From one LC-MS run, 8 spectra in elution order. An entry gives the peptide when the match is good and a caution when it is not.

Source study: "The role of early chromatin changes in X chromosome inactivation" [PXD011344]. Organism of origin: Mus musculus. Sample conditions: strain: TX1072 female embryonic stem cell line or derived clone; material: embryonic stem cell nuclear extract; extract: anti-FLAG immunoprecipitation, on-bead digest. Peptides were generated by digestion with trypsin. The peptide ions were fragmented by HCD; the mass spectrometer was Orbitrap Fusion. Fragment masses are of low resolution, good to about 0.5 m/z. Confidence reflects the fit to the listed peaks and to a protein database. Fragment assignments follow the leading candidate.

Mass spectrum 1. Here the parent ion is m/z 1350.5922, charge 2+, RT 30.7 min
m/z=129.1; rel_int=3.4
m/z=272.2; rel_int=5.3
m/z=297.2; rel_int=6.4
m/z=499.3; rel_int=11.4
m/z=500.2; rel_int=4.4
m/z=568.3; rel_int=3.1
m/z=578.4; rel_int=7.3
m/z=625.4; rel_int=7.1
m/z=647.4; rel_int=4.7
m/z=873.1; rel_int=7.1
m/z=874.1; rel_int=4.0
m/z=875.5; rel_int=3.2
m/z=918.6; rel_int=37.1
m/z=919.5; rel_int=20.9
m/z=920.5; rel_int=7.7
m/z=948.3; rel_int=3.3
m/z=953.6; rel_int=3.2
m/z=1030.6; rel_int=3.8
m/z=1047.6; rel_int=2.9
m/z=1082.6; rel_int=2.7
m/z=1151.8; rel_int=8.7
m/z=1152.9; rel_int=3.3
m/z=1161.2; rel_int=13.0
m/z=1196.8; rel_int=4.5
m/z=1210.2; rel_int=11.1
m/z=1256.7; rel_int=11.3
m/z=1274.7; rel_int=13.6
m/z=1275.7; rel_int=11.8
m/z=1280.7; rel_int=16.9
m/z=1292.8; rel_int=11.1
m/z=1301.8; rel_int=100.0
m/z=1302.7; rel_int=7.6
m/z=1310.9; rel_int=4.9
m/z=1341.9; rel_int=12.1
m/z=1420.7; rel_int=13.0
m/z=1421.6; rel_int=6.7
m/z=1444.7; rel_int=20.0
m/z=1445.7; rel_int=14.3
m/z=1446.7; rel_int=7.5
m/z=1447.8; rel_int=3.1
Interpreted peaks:
y2 272.2
y6 568.3
b6 578.4
y7 625.4
a7 647.4
y11 953.6
b10-NH3 1030.6
b10 1047.6
y12 1082.6
y24-H3PO4²⁺ 1161.2
y25-H3PO4²⁺ 1196.8
y24²⁺ 1210.2
precursor-H3PO4²⁺ 1301.8
precursor-H2O²⁺ 1341.9
Rank 1: LPAPAKPEQDSDSDS(ph)EGAAEGPAGAPR [0.40]; or LPAPAKPEQDS(ph)DSDSEGAAEGPAGAPR [0.25]; or LPAPAKPEQDSDS(ph)DSEGAAEGPAGAPR [0.25]
These differ only in where the modification sits.
Organism: Mus musculus

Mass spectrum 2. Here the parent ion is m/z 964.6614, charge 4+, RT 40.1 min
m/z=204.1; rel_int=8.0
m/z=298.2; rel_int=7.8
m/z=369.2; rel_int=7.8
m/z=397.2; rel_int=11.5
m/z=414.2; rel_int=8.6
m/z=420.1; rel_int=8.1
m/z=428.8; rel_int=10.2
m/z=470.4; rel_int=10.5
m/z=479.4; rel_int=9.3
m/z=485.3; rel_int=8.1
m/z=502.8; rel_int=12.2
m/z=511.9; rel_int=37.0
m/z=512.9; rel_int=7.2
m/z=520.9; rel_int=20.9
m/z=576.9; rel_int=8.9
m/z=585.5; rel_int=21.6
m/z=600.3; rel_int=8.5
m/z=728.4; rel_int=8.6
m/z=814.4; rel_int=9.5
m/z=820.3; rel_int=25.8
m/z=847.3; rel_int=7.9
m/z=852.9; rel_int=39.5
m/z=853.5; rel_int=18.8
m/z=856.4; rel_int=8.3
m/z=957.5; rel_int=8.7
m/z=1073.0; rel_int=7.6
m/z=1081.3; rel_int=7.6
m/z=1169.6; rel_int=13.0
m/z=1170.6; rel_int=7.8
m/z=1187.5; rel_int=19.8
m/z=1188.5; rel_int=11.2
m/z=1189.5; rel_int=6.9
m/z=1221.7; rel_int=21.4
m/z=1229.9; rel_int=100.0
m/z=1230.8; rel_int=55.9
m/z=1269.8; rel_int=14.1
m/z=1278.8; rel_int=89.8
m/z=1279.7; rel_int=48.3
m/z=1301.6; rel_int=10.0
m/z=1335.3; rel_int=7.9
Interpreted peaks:
b3-NH3 298.2
b4-NH3 397.2
b4 414.2
y4 420.1
b8²⁺ 428.8
b9²⁺ 479.4
b5 485.3
b6 600.3
b7 728.4
y23-H3PO4³⁺ or y22³⁺ 820.3
y23³⁺ 852.9
b8 856.4
b9 957.5
y19²⁺ 1073.0
y20-H3PO4²⁺ 1081.3
b11-H2O 1169.6
b11 1187.5
b11+i 1188.5
y22²⁺ 1229.9
y23²⁺ 1278.8
y12-H2O 1301.6
y24²⁺ 1335.3
Rank 1: QADVADQQTTELPAENGETENQS(ph)PASEEEKEAKSD [0.45]; or QADVADQQTTELPAENGETENQSPAS(ph)EEEKEAKSD [0.20]; or QADVADQQTTELPAENGETENQSPASEEEKEAKS(ph)D [0.15]; or other [0.20]
These differ only in where the modification sits.

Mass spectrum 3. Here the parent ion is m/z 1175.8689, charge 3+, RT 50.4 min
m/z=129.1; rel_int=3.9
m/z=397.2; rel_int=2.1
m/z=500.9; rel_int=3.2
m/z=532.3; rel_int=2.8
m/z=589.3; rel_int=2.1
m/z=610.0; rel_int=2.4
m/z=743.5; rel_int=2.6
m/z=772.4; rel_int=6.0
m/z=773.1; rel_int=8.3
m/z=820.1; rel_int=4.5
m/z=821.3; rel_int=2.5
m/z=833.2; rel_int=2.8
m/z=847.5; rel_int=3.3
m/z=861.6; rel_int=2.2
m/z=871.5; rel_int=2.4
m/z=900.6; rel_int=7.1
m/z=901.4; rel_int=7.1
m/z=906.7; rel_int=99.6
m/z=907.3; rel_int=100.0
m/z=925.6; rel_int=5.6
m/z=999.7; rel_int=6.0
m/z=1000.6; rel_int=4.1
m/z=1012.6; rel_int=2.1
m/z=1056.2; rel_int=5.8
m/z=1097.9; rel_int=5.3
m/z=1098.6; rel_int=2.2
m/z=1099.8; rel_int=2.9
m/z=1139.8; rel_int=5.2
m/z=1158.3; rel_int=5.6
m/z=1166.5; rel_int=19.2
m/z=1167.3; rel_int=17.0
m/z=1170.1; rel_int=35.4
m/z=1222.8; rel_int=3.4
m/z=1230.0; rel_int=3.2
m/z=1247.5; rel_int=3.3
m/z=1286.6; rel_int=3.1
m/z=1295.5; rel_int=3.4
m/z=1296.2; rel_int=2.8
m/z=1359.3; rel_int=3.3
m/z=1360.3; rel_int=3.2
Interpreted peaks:
b13-H2O²⁺ 773.1
y16²⁺ 861.6
y18²⁺ 925.6
b18²⁺ 999.7
b19²⁺ 1056.2
b20²⁺ 1099.8
y21²⁺ 1139.8
b11 1247.5
b24-H2O²⁺ 1286.6
b24²⁺ 1295.5
Rank 1: RLSENNCSLDDWEIGAGHLSSSAFNSEKNESK at M+1 [0.35]; or RLSENNCSLDDWEIGAGHLSSSAFN(deam)SEKNESK [0.20]; or RLSENNCSLDDWEIGAGHLSSSAFNSEKN(deam)ESK [0.10]; or other [0.35]

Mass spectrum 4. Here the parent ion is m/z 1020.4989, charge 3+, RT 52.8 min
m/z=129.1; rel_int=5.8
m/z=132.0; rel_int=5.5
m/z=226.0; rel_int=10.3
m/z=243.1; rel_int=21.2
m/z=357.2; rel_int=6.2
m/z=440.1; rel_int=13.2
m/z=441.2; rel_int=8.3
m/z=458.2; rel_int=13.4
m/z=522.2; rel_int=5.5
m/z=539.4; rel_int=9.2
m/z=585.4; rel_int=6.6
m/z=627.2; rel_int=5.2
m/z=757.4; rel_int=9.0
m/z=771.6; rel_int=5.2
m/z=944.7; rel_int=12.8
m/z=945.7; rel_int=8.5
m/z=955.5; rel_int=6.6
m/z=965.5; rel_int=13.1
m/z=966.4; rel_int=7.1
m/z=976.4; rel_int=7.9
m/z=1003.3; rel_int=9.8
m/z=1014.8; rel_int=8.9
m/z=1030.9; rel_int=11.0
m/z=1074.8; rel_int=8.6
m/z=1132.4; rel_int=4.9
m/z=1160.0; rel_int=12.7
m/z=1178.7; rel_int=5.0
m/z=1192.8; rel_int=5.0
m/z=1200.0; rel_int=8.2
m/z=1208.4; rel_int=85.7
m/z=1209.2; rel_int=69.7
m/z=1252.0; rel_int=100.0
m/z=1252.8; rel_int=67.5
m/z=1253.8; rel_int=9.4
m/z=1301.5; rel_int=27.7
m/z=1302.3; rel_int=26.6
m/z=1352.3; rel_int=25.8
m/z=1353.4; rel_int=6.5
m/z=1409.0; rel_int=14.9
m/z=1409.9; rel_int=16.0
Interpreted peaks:
b2-NH3 226.0
b2 243.1
b3 357.2
b4-H2O or y8²⁺ 440.1
b4 458.2
b5-H2O 539.4
b6-NH3 627.2
y17²⁺ 944.7
y9 965.5
y9+i 966.4
precursor-H2O³⁺ 1014.8
y19²⁺ 1030.9
y20²⁺ 1074.8
y22²⁺ 1160.0
y11 1192.8
y23-NH3²⁺ or y23-H2O²⁺ 1200.0
y23²⁺ 1208.4
y24²⁺ 1252.0
y25²⁺ 1301.5
y26²⁺ 1352.3
y27²⁺ 1409.0
Rank 1: NQNTVSPGNSGDRPQQ(deam)VSQVSVEAFSGLR [0.35]; or NQNTVSPGNSGDRPQ(deam)QVSQVSVEAFSGLR [0.30]; or NQNTVSPGNSGDRPQQVSQ(deam)VSVEAFSGLR [0.10]; or NQNTVSPGN(deam)SGDRPQQVSQVSVEAFSGLR [0.05]; or other [0.20]
These differ only in where the modification sits.
Organism: Mus musculus

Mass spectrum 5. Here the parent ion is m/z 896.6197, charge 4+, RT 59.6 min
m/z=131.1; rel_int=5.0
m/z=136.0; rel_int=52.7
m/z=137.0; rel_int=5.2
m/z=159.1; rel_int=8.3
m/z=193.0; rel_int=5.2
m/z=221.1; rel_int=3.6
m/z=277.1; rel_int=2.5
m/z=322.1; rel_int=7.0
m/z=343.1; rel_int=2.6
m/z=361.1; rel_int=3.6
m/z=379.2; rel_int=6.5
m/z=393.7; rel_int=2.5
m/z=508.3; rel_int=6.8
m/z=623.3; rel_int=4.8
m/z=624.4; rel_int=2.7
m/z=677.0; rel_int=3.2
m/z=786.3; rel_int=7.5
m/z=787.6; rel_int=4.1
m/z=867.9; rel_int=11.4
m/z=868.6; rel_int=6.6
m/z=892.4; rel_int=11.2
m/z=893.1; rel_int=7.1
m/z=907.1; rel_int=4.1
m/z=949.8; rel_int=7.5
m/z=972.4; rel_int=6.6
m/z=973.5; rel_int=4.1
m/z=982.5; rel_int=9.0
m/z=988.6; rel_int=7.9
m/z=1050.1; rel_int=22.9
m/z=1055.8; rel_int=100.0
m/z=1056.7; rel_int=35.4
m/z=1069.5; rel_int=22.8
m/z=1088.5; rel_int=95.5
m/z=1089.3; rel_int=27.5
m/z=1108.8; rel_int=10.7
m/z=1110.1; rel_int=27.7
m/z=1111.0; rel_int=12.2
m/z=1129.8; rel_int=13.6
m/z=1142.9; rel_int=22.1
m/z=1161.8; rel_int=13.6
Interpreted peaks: none made
Rank 1: no peptide assigned

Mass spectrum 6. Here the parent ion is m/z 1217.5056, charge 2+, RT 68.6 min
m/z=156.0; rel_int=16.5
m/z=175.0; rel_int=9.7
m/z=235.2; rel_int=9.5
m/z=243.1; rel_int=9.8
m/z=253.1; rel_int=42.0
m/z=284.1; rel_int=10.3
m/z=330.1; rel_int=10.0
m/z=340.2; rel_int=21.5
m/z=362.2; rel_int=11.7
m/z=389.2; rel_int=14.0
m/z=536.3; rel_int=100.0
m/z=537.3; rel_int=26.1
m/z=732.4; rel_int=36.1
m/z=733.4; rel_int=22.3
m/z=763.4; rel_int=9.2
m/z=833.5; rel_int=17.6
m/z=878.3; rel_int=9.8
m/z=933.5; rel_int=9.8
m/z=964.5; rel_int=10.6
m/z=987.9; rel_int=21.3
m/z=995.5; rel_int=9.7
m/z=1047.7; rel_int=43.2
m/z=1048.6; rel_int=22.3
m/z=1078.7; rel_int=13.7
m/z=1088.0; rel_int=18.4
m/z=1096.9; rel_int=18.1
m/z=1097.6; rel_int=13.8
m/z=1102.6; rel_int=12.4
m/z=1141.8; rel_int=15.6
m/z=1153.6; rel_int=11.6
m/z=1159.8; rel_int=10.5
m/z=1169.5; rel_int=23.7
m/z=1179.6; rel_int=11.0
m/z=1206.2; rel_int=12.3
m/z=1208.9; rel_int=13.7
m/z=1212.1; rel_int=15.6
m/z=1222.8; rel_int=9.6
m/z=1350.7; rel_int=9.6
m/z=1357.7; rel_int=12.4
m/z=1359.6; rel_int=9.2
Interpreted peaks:
y1 156.0
y2-H2O 235.2
b2 243.1
y2 253.1
y3 or b3 340.2
y5 536.3
y5+i 537.3
y7 732.4
y7+i 733.4
y8 833.5
y9 964.5
y20-H3PO4²⁺ or y19²⁺ 1047.7
y20²⁺ 1096.9
b10 1097.6
Rank 1: LEPASES(ph)SDTDEEMTPVPVSPH [0.25]; or LEPAS(ph)ESSDTDEEMTPVPVSPH [0.25]; or LEPASESS(ph)DTDEEMTPVPVSPH [0.25]; or LEPASESSDT(ph)DEEMTPVPVSPH [0.10]; or other [0.15]
These differ only in where the modification sits.
Organism: Mus musculus

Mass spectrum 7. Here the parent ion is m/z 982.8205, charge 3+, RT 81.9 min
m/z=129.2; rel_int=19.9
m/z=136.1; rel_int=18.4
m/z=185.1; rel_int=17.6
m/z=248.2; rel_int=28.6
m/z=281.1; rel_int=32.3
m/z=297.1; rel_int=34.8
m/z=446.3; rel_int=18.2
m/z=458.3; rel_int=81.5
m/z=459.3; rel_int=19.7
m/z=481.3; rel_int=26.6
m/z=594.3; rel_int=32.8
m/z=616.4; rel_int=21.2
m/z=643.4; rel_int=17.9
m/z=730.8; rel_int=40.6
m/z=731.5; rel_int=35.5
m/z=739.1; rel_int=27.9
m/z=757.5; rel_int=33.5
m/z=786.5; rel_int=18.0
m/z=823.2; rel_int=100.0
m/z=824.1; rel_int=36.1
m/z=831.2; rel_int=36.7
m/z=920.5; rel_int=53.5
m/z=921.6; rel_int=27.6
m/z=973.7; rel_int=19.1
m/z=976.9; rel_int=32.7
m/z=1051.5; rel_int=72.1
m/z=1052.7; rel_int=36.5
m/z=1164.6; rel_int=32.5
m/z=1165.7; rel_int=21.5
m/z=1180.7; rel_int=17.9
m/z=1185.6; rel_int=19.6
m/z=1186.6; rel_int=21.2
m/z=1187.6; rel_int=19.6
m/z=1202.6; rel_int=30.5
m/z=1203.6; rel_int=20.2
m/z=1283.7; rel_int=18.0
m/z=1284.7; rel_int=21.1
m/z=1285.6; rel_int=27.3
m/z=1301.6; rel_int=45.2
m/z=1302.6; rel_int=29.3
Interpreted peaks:
y1-H2O 129.2
immonium Y 136.1
y2 248.2
b4 446.3
y4 458.3
y4+i 459.3
b6 616.4
y6 643.4
y7 757.5
y15²⁺ 823.2
y8 920.5
y8+i 921.6
precursor-H2O³⁺ 976.9
y9 1051.5
y9+i 1052.7
y10 1164.6
b23²⁺ 1180.7
b12-NH3 1185.6
b12 1202.6
b12+i 1203.6
b13-H2O 1283.7
b13 1301.6
b13+i 1302.6
Rank 1: M(ox)GQLGLGNQTDAVPSPAQIMYNGQPITK at M+1 [0.85]; or other [0.15]
PTMs: oxidation on M1 | Elemental formula: C126H205N35O42S2 | Organism: Mus musculus | Order taken from the database: M1-L4, G5-L6, G7-A12, P14-Q18, P25-I26, T27-K28

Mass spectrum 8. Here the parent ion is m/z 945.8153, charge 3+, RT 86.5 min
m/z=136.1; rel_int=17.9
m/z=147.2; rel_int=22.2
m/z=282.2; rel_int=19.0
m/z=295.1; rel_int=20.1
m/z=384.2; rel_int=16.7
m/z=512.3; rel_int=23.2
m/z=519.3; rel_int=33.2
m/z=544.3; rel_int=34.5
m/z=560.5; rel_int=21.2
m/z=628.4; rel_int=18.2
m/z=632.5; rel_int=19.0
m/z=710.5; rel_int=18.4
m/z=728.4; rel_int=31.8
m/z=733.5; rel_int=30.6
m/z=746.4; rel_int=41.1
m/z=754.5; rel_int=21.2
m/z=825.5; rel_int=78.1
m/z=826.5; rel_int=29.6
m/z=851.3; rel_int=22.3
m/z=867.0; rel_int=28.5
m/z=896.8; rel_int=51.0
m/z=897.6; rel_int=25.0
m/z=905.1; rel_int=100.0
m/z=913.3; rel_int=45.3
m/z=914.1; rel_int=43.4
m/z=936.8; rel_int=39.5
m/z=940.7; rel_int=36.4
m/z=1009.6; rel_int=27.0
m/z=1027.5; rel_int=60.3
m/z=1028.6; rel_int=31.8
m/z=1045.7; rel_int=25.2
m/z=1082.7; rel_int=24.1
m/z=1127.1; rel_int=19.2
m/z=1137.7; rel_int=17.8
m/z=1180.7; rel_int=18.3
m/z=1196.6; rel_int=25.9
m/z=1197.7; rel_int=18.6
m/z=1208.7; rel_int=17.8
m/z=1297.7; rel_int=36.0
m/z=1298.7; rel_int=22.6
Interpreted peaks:
immonium Y 136.1
y1 147.2
b3-H2O 282.2
y5 519.3
y6 632.5
b7-H2O 728.4
y7 733.5
b7 746.4
b8-H2O 825.5
b8-H2O+i 826.5
y18²⁺ 905.1
y19²⁺ 940.7
b10-H2O 1009.6
b10 1027.5
b10+i 1028.6
y21²⁺ 1045.7
y10 1082.7
y22²⁺ 1127.1
y11 1196.6
y11+i 1197.7
y12 1297.7
y12+i 1298.7
Rank 1: TTPPSVYPLAPGSAAQTNSM(diox)VTLGCLVK [0.40]; or other [0.60]